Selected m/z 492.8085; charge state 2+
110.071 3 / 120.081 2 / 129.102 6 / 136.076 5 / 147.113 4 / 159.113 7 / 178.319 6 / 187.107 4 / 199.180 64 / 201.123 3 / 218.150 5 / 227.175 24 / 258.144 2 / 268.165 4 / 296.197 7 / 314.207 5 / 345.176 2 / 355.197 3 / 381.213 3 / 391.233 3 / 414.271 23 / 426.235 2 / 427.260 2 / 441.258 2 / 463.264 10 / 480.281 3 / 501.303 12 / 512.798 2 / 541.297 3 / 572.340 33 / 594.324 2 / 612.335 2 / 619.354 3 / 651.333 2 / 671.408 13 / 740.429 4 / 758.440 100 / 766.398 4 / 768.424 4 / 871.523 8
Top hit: LLSVASPVAK 99%
Modified residues: none
Calculated mass: 983.6015 Da
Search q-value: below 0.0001
Precursor neutral mass: 983.602 Da
Order taken from the database: P7-V8
Assigned peaks:
110.071 3 <unknown> / 120.081 2 <unknown> / 129.102 6 <y1-H2O> / 136.076 5 <unknown> / 147.113 4 <y1> / 159.113 7 <internal SV-CO> / 178.319 6 <unknown> / 187.107 4 <internal SV> / 199.180 64 <a2> / 201.123 3 <y2-NH3> / 218.150 5 <y2> / 227.175 24 <b2> / 258.144 2 <internal SVA> / 268.165 4 <internal PVA> / 296.197 7 <b3-H2O> / 314.207 5 <b3> / 345.176 2 <internal SVAS> / 355.197 3 <internal VASP> / 381.213 3 <unknown> / 391.233 3 <unknown> / 414.271 23 <y4> / 426.235 2 <unknown> / 427.260 2 <y9-H2O++> / 441.258 2 <unknown> / 463.264 10 <unknown> / 480.281 3 <unknown> / 501.303 12 <y5> / 512.798 2 <unknown> / 541.297 3 <unknown> / 572.340 33 <y6> / 594.324 2 <unknown> / 612.335 2 <unknown> / 619.354 3 <unknown> / 651.333 2 <unknown> / 671.408 13 <y7> / 740.429 4 <y8-H2O> / 758.440 100 <y8> / 766.398 4 <unknown> / 768.424 4 <unknown> / 871.523 8 <y9>

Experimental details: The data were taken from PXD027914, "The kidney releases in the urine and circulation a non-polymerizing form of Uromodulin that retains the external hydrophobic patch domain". Sample conditions: organism: Homo sapiens; method: Orbitrap Fusion Lumos, trypsin digest, EThcD. Peptides were produced with trypsin as the protease. Note that fragmentation was by HCD.